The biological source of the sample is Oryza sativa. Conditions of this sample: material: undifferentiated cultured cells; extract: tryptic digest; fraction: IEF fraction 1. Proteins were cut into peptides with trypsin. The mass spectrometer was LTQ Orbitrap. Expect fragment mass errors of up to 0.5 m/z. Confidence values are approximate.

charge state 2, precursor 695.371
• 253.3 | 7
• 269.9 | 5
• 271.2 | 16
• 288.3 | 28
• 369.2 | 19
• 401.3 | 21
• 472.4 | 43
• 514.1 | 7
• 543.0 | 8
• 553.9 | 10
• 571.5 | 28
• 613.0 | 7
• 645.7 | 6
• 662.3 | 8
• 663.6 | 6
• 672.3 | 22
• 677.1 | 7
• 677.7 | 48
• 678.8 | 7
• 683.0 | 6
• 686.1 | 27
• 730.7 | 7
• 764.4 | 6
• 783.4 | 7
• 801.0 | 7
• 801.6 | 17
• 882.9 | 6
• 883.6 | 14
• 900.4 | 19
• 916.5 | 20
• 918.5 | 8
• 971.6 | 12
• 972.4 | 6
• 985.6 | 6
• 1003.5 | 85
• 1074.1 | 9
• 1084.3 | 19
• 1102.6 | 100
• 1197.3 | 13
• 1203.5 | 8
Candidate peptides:
1. WTVSDETVALLR (prob. 99%)
Share of listed intensity explained: 67%
Bond coverage: 9 of 11
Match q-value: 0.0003
Measured neutral mass: 1388.727 Da
Residues the ladder does not order: L10-R12
Peak annotations: 271.2 y2-NH3 or b2-NH3, 288.3 y2 or b2, 369.2 b3-H2O, 401.3 y3, 472.4 y4, 543.0 y10-H2O²⁺, 571.5 y5, 672.3 y6, 783.4 y7-H2O, 801.6 y7, 900.4 b8-H2O, 916.5 y8, 918.5 b8, 971.6 b9-H2O, 972.4 b9-H2O M+1, 985.6 y9-H2O, 1003.5 y9, 1102.6 y10, 1203.5 y11